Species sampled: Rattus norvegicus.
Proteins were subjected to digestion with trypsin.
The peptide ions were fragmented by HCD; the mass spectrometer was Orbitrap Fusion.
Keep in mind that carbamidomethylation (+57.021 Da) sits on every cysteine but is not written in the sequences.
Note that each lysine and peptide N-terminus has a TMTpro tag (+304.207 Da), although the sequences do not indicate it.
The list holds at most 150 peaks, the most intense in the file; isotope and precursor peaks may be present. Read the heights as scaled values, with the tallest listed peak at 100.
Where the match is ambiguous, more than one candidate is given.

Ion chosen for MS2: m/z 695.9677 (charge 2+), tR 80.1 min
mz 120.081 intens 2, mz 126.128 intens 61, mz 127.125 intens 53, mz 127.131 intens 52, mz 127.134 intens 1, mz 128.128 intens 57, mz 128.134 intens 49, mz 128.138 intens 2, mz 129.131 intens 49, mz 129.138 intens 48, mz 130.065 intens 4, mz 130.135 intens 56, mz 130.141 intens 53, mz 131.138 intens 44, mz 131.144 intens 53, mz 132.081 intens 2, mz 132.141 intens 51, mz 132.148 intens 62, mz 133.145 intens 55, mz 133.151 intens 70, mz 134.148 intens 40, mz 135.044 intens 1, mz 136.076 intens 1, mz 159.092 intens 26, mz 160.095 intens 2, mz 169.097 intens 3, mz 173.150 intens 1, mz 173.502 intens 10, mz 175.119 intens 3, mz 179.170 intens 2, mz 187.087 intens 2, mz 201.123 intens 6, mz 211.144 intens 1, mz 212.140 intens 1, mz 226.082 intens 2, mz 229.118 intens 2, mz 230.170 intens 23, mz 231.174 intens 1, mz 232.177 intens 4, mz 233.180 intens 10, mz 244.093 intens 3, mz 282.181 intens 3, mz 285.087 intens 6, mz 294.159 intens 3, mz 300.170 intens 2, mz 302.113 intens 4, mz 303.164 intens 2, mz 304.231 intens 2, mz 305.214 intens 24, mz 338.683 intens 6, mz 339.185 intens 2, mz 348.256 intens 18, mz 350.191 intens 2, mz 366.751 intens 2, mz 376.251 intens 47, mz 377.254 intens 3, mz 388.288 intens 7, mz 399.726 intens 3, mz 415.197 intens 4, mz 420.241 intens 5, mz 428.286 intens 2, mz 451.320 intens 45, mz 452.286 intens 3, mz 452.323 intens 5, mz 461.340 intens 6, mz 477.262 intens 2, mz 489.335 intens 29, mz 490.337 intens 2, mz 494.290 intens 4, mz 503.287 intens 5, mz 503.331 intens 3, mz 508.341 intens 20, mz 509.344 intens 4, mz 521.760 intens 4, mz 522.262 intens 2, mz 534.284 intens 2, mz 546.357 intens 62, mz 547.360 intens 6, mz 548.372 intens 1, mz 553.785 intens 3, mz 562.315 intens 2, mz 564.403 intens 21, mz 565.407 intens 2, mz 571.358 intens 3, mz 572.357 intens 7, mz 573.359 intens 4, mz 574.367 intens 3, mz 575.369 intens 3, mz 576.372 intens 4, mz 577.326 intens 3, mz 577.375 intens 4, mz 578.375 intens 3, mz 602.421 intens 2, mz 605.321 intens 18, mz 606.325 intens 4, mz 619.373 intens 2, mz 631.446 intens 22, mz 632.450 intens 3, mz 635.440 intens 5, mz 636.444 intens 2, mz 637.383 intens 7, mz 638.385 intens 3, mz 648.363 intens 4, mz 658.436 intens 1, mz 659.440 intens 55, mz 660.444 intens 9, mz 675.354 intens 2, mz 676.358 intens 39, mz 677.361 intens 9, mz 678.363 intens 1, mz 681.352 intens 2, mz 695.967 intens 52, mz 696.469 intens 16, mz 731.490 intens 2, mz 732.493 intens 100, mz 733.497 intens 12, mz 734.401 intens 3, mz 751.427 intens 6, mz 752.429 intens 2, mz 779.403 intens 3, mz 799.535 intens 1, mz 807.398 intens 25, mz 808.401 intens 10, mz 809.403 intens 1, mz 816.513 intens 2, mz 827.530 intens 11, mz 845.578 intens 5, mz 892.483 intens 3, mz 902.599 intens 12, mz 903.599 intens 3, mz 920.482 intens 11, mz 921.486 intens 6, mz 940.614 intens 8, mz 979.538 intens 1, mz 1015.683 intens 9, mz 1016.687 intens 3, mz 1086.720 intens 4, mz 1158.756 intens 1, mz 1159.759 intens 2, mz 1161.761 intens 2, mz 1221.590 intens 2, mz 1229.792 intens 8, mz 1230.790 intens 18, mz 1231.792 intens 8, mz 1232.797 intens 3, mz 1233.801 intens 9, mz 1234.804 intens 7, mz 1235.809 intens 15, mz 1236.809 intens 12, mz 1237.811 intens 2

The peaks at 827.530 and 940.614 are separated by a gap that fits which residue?
The distance between the peaks is 113.084, which fits the residue mass of leucine or isoleucine (L/I), 113.084.

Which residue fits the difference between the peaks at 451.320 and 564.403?
Measured gap 113.083 versus residue mass 113.084: a match to leucine or isoleucine (L/I).

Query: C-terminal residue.
Lysine (K)

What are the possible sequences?
ALLGPALK
How sure: 99%

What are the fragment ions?
126.13 [reporter ion], 127.13 [reporter ion], 127.13 [reporter ion], 127.13 [reporter ion], 128.13 [reporter ion], 128.13 [reporter ion], 128.14 [reporter ion], 129.13 [reporter ion], 129.14 [reporter ion], 130.14 [reporter ion], 130.14 [reporter ion], 131.14 [reporter ion], 131.14 [reporter ion], 132.14 [reporter ion], 132.15 [reporter ion], 133.15 [reporter ion], 133.15 [reporter ion], 134.15 [reporter ion], 169.10 [int(PA)], 282.18 [int(PAL)], 305.21 [intact tag], 348.26 [a1], 366.75 [y4^2+], 376.25 [b1], 377.25 [b1 isotope], 451.32 [y1], 452.32 [y1 isotope], 461.34 [a2], 489.34 [b2], 490.34 [b2 isotope], 508.34 [y7^2+], 564.40 [y2], 565.41 [y2 isotope], 602.42 [b3], 631.45 [a4], 632.45 [a4 isotope], 635.44 [y3], 636.44 [y3 isotope], 659.44 [b4], 660.44 [b4 isotope], 695.97 [p^2+], 696.47 [p^2+ isotope], 732.49 [y4], 733.50 [y4 isotope], 799.54 [a6], 827.53 [b6], 902.60 [y6], 903.60 [y6 isotope], 940.61 [b7], 1015.68 [y7], 1016.69 [y7 isotope]
Likely co-fragmented peptide: DGQAMLWDLNEGK, 3+, precursor 695.70. Ions: 477.26 [b2], 605.32 [b3], 637.38 [y3], 676.36 [b4], 751.43 [y4], 807.40 [b5], 920.48 [b6], 979.54 [y6], 1221.59 [b8]